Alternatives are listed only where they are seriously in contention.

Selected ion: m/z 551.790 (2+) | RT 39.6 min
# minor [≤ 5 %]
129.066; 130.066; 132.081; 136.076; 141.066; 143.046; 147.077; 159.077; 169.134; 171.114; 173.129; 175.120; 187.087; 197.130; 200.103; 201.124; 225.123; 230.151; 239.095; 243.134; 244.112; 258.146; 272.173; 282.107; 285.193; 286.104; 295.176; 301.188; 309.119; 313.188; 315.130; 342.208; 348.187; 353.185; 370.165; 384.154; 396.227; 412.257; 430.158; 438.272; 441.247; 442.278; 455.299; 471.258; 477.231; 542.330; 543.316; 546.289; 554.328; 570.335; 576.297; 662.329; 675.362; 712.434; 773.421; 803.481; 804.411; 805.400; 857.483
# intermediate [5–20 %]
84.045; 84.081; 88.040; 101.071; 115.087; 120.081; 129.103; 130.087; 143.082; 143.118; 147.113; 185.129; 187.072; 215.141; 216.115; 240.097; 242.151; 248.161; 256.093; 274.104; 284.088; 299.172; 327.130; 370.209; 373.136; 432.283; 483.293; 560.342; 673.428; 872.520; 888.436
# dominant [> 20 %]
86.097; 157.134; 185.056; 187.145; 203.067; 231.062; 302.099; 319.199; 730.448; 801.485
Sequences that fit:
* DDAAGLQIATK, 0.99
Elemental formula: C46H79N13O18
Monoisotopic mass: 1101.5666 Da
Share of listed intensity explained: 74%
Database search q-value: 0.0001
Observed mass: 1101.565 Da
Ions assigned: y1 = 147.113, y2 = 248.161, y3 = 319.199, y4 = 432.283, y5 = 560.342, y6 = 673.428, y7 = 730.448, y8 = 801.485, y9 = 872.520, b2 = 231.062, b3 = 302.099, b4 = 373.136, b5 = 430.158, y1-18 = 129.103, y1-17 = 130.087, y2-18 = 230.151, y3-18 = 301.188, y5-18 = 542.330, y5-17 = 543.316, y7-18 = 712.434, b3-18 = 284.088, a1 = 88.040, a2 = 203.067, a3 = 274.104, internal AA-28 = 115.087, internal AG = 129.066, internal AA = 143.082, internal GL-28 = 143.118, internal IA-28 = 157.134, internal DA-28 = 159.077, internal GL = 171.114, internal IA = 185.129, internal DA = 187.072, internal AAG = 200.103, internal LQ = 242.151, internal GLQ = 299.172, internal QIA = 313.188, internal DAAG = 315.130, internal AGLQ = 370.209, internal GLQI = 412.257, imm(Q-17) = 84.045, imm(K-17) = 84.081, imm(L/I) = 86.097, imm(Q) = 101.071

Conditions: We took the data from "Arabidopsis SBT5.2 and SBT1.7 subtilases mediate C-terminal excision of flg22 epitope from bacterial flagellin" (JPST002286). Conditions of this sample: organism: Arabidopsis thaliana; strain: Columbia; material: submerged culture medium; genotype: wild type; medium: B5 liquid medium with 1% sucrose; extract: Lys-C/trypsin digest. Digestion enzyme: trypsin. The measurements used Q Exactive as the mass spectrometer and HCD for fragmentation.